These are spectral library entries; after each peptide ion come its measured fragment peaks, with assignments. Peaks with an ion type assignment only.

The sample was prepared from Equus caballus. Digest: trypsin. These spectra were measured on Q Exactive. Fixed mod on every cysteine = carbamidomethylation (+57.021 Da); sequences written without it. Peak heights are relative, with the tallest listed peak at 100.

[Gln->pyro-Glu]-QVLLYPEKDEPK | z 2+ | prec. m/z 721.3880
102.056 13 = imm. E
129.103 70 = y1-H2O
130.087 17 = y1-NH3
136.076 77 = imm. Y
147.114 40 = y1
183.113 8 = a2
199.109 16 = int PE-CO
226.156 25 = y2-H2O
227.104 19 = int PE
244.167 91 = y2
324.193 81 = b3
355.199 43 = y3-H2O
409.283 13 = a4
421.719 25 = y7²⁺
437.278 16 = b4
470.228 29 = y4-H2O
488.238 16 = y4
599.270 63 = int PEKDE
616.334 18 = y5
842.429 100 = y7
1005.498 27 = y8
Conf.: 99%